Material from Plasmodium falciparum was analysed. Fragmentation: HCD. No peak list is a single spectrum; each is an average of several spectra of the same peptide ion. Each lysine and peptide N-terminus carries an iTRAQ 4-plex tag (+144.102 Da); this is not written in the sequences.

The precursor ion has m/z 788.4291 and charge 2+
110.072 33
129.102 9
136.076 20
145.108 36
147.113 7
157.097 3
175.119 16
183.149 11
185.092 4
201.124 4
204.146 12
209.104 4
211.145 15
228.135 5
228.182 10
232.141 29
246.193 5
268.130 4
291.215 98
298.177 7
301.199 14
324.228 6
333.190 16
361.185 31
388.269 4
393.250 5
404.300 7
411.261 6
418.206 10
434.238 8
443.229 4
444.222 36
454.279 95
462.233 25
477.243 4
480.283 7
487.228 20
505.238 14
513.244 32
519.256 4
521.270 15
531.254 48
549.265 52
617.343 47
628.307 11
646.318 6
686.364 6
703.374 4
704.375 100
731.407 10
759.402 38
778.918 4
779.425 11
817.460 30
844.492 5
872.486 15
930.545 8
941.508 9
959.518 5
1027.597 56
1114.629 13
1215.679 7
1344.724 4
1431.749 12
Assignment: SETSPLISYYK
Assignment confidence: very high
Formula: C67[13C]6H114N14[15N]2O22
Monoisotopic mass: 1574.8436 Da
Share of listed intensity explained: 80%
Protein match: Adenylate kinase 1 (AK1, Q8IJV6)
Peaks accounted for: imm. Y at 136.076, whole tag at 145.108, SP-CO internal at 157.097, PL-CO internal at 183.149, SP internal at 185.092, IS internal at 201.124, a1+ at 204.146, PL internal at 211.145, b1+ at 232.141, y1+ at 291.215, SPL internal at 298.177, PLI internal at 324.228, a2+ at 333.190, b2+ at 361.185, SPLI internal at 411.261, a3+ at 434.238, b3-H2O+ at 444.222, y2+ at 454.279, b3+ at 462.233, a4+ at 521.270, b4-H2O+ at 531.254, b4+ at 549.265, y3+ at 617.343, b5-H2O+ at 628.307, b5+ at 646.318, y4-H2O+ at 686.364, y4+ at 704.375, a6+ at 731.407, b6+ at 759.402, prec-H2O++ at 779.425, y5+ at 817.460, a7+ at 844.492, b7+ at 872.486, y6+ at 930.545, b8-H2O+ at 941.508, b8+ at 959.518, y7+ at 1027.597, y8+ at 1114.629, y9+ at 1215.679, y10+ at 1344.724